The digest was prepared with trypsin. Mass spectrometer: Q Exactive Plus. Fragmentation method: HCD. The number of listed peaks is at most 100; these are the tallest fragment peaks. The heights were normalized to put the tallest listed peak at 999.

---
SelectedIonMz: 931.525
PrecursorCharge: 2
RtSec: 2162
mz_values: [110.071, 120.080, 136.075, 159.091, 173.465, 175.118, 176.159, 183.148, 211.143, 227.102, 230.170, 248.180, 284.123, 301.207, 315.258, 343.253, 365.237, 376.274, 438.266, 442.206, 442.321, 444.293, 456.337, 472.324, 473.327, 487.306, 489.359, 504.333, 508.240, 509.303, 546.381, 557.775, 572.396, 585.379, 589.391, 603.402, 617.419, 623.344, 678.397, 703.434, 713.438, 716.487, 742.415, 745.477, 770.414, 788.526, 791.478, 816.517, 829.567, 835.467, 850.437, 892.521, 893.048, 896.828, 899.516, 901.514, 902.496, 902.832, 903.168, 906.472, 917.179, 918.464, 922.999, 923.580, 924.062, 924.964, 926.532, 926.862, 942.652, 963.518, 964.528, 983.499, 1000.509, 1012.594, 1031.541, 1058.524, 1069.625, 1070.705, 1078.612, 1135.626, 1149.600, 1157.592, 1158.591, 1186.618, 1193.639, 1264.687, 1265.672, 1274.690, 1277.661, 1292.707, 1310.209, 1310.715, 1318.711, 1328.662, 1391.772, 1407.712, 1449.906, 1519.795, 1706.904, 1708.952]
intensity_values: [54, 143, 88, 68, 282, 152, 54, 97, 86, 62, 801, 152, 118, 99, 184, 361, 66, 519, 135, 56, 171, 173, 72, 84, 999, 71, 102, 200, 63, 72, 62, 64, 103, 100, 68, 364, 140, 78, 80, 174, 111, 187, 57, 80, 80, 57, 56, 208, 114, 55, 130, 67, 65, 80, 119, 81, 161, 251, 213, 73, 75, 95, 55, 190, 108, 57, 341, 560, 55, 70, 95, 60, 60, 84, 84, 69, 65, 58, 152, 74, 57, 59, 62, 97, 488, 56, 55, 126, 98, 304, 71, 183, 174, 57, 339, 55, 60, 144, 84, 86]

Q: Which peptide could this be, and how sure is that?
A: {"(tmt)-ILEQWIGYADVLGR": 0.90}

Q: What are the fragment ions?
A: Y immonium (136.08); W immonium (159.09); y1 (175.12); intact tag (230.17); a1 (315.26); b1 (343.25); y4 (444.29); b2 (456.34); b3 (585.38); b4 (713.44); y8 (850.44); b5 (899.52); parent-NH3^2 (923.00); y9 (963.52); b6 (1012.59); b7 (1069.63); y10 (1149.60); y11 (1277.66); y13 (1519.80)

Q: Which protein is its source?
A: Zn(2)-C6 fungal-type domain-containing protein (CTHT_0011190, G0S0T7, Chaetomium thermophilum), residues 457 to 470.